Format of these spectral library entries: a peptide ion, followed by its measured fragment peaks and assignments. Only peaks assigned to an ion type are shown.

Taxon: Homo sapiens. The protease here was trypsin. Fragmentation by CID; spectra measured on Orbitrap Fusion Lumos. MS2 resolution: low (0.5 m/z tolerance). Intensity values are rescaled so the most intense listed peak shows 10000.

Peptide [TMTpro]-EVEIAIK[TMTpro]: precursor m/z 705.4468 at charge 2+
434.13, 4387 b1 / 451.14, 10000 y1 / 533.16, 2942 b2 / 564.24, 4636 y2 / 635.28, 4932 y3 / 662.17, 5601 b3 / 696.40, 4900 precursor-H2O^2 / 748.42, 4395 y4 / 775.29, 5752 b4 / 846.39, 6475 b5 /
877.42, 4348 y5 / 959.43, 6055 b6 / 976.54, 4790 y6
Match confidence: 99%

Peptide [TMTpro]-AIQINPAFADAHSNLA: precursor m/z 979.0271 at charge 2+
489.25, 823 b2 / 595.20, 817 y6-NH3 / 617.23, 1056 b3 / 710.07, 692 y7-NH3 / 727.20, 521 y7 / 730.39, 820 b4 / 777.27, 2283 b12^2 / 798.15, 773 y8 / 820.87, 549 b13^2 / 844.42, 1556 b5 /
868.88, 1131 b14-H2O^2 / 878.02, 2191 b14^2 / 934.37, 10000 b15^2 / 945.18, 544 y9 / 970.10, 4026 precursor-H2O^2 / 1012.53, 1058 b7 / 1113.27, 1329 y11 / 1159.41, 1472 b8 / 1230.40, 1476 b9 / 1345.60, 3154 b10 /
1416.73, 1790 b11 / 1468.49, 549 y14 / 1581.69, 481 y15
Match confidence: 99%

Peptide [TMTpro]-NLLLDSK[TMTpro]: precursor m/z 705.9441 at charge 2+
419.10, 1835 b1 / 451.22, 1217 y1 / 504.28, 514 a2 / 532.15, 2159 b2 / 538.25, 10000 y2 / 539.20, 307 y2+i / 617.26, 413 a3 / 645.35, 3616 b3 / 653.21, 3071 y3 / 654.22, 316 y3+i /
697.06, 5391 precursor-H2O^2 / 758.42, 2433 b4 / 766.39, 3484 y4 / 873.38, 9526 b5 / 874.37, 538 b5+i / 879.38, 2291 y5 / 960.41, 698 b6 / 992.50, 1532 y6
Match confidence: 99%

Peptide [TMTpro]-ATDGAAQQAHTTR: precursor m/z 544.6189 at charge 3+
377.11, 2358 y3 / 396.26, 2832 b6^2 / 456.70, 1195 y8^2 / 492.11, 2615 y9^2 / 514.17, 4692 y4 / 520.91, 2236 y10^2 / 524.33, 1624 b8^2 / 538.72, 10000 precursor-H2O^3 / 559.73, 1283 b9^2 / 585.19, 3682 y5 /
592.14, 2268 b3 / 628.30, 2369 b10^2 / 649.27, 2244 b4 / 678.67, 1064 b11^2 / 713.21, 3516 y6 / 714.21, 890 y6+i / 720.28, 4519 b5 / 721.38, 847 b5+i / 791.34, 2085 b6 / 841.31, 1113 y7 /
919.32, 876 b7
Match confidence: 99%

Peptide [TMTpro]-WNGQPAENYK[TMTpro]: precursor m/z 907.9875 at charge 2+
451.22, 2107 y1 / 463.17, 564 a1 / 491.12, 1858 b1 / 605.15, 1475 b2 / 614.24, 1522 y2 / 662.23, 1058 b3 / 728.30, 2542 y3 / 762.17, 1439 a4 / 790.29, 9771 b4 / 791.25, 706 b4+i /
857.32, 1747 y4 / 899.27, 8511 precursor-H2O^2 / 928.38, 539 y5 / 958.40, 1259 b6 / 1008.37, 490 y6-NH3 / 1025.41, 10000 y6 / 1026.54, 790 y6+i / 1087.32, 2766 b7 / 1201.38, 1483 b8 / 1210.47, 2042 y8 /
1324.63, 2554 y9 / 1364.47, 1971 b9
Match confidence: 99%